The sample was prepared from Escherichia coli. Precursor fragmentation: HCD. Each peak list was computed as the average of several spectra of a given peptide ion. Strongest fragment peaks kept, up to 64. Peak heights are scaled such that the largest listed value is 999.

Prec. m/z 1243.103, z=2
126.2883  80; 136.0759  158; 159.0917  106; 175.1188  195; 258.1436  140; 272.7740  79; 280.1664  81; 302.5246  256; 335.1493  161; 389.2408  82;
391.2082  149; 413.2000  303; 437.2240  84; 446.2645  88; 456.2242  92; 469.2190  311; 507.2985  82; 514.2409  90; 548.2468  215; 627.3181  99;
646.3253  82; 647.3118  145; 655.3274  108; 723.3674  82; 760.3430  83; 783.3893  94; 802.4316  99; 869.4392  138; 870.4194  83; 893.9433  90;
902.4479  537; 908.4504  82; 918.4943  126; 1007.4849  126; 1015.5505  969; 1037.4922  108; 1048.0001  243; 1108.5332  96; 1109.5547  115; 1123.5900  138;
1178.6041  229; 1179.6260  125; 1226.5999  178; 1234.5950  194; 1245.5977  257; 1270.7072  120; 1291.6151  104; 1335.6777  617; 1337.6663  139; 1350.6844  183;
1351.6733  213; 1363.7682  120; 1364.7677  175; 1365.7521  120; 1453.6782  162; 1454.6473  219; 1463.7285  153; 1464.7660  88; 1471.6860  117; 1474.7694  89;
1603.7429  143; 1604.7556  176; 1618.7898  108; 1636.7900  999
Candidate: PSLDIEQVATGEHWYGQQAVEK
Posterior probability: 90%
Runners-up: n/a
Modified residues: none
Intensity explained: 19%
Bond coverage: 7 of 21
Source protein: Probable protease SohB (sohB, P0AG14)
Species: Escherichia coli
Order not shown by the fragments: P1-D4, I5-E6, A9-E12, W14-Q18, A19-K22
Labelled peaks:
136.0759,immonium Y
159.0917,immonium W
258.1436,y2-H2O
280.1664,b3-H2O
413.2000,b4
446.2645,y4
655.3274,b6
783.3893,b7
1037.4922,b10-NH3
1108.5332,y9
1109.5547,y9 isotope
1234.5950,p-NH3++
1245.5977,y10
1603.7429,y14
1604.7556,y14 isotope